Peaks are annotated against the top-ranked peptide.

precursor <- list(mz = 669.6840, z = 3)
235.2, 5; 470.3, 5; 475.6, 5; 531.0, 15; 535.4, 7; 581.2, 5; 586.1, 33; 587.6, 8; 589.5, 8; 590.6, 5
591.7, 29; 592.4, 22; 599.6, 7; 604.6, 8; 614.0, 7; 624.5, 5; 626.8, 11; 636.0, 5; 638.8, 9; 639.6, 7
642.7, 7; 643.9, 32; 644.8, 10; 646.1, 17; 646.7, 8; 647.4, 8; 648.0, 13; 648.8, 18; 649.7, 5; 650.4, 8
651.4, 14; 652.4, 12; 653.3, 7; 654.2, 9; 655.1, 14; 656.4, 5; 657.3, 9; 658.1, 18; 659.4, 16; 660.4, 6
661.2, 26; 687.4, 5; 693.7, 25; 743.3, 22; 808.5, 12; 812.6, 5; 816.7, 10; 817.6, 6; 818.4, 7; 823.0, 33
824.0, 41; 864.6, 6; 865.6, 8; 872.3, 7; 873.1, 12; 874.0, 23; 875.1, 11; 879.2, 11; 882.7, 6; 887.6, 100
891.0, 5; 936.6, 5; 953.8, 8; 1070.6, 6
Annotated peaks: 531.0 y9^2+, 587.6 y10^2+, 643.9 y11^2+, 693.7 y12^2+, 823.0 y14^2+, 591.7 y15^3+, 235.2 b2, 865.6 b15^2+, 646.1 b11^2+ or y16^3+
Best hit: AYQC(+57.02)VVLLQSKNPDIMK (confidence 0.99)
Modified residues: carbamidomethylation on C4 | Formula: C88H147N23O26S2 | Calculated mass: 2006.0329 Da | Mass error: -1.4 ppm | Explained intensity: 20% | Species: Mus musculus | Observed mass: 2006.030 Da | Residues the ladder does not order: A1-Y2, C4-V5, Q9-I15, M16-K17

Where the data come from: Origin (species): Mus musculus. Conditions of this sample: strain: 4T1; material: extracellular vesicles; treatment: paclitaxel; time: 72 h; medium: EV-depleted medium with 5% FBS. What were the spectra measured on? LTQ Orbitrap Elite. Expect fragment mass errors of up to 0.5 m/z.